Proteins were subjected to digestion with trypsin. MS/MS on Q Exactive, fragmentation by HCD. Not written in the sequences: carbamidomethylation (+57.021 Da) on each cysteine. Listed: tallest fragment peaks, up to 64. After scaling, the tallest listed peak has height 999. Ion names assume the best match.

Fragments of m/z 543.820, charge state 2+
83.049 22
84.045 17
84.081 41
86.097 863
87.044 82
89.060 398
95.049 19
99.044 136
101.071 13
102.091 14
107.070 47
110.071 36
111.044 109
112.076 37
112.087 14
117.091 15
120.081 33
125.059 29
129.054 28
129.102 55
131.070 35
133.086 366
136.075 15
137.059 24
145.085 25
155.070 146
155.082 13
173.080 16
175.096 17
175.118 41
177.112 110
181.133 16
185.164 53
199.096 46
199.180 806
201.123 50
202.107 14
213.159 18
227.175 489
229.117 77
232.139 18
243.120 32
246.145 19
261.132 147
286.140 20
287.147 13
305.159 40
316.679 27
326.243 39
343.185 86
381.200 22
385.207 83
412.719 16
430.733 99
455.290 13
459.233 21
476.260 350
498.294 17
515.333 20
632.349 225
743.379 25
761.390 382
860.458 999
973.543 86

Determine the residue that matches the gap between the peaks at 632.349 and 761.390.
The gap equals 129.041 and corresponds to glutamate (E), which has a residue mass of 129.043.

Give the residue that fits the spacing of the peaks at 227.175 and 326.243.
Peak-to-peak difference 99.068; matches valine (V), residue mass 99.068.

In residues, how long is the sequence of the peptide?
Length: 9 residues.

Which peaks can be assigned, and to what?
175.118 y1
232.139 y2
476.260 y4
632.349 y5
316.679 y5^2
761.390 y6
381.200 y6^2
860.458 y7
430.733 y7^2
973.543 y8
227.175 b2
326.243 b3
455.290 b4
459.233 y4-NH3
743.379 y6-H2O
199.180 a2
185.164 internal-IV-CO
201.123 internal-VE-CO
213.159 internal-IV
229.117 internal-VE
286.140 internal-EK(+27.99)
385.207 internal-VEK(+27.99)
498.294 internal-IVEK(+27.99)
84.045 E-H2O immonium
86.097 L/I immonium
112.087 R-NH3 immonium
120.081 F immonium

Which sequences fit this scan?
1. IIVEK(+27.99)PFGR (0.90)

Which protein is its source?
Glucose-6-phosphate 1-dehydrogenase (G6PD, P11413), residues 167 to 175.

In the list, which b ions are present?
b2, b3 and b4.